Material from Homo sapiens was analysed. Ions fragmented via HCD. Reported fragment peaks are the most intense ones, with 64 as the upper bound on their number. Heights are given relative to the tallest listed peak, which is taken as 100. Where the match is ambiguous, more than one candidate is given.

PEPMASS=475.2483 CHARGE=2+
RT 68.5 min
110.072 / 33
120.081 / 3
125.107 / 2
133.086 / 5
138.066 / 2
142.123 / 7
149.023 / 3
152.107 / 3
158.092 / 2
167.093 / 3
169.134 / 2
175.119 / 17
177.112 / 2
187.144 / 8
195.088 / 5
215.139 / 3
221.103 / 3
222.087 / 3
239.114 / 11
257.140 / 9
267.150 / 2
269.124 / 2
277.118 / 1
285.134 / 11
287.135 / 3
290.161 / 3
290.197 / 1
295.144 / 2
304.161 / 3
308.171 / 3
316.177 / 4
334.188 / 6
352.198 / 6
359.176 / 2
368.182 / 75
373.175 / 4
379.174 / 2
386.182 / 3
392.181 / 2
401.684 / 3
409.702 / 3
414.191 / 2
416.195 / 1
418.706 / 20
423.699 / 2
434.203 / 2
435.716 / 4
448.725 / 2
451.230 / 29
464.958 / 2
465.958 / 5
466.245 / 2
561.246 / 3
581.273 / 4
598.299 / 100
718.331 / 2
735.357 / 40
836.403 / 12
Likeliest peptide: LTHFFER
Estimated probability: 99%
Molecular formula: C45H64N12O11 | Calculated mass: 948.4818 Da | Protein: Xaa-Arg dipeptidase (PM20D2, Q8IYS1)
Ions assigned: {"y4": 598.30, "y5 2+": 368.18, "y5": 735.36, "imm. H": 110.07, "y3": 451.23, "y6 2+": 418.71, "y1": 175.12, "y6": 836.40, "internal TH": 239.11, "internal HF": 285.13, "internal HF-CO": 257.14, "a2": 187.14, "b3-H2O": 334.19, "b3": 352.20, "y4-NH3": 581.27, "internal TH-H2O": 221.10, "internal HFFE": 561.25, "b2": 215.14, "y6-H2O 2+": 409.70, "internal THF": 386.18, "y2-NH3": 287.14, "y2": 304.16, "imm. F": 120.08, "internal FF": 295.14, "parent-H2O 2+": 466.25, "y3-NH3": 434.20, "y5-NH3": 718.33, "internal FF-CO": 267.15, "y5-H2O 2+": 359.18, "y1-NH3": 158.09, "internal FE": 277.12}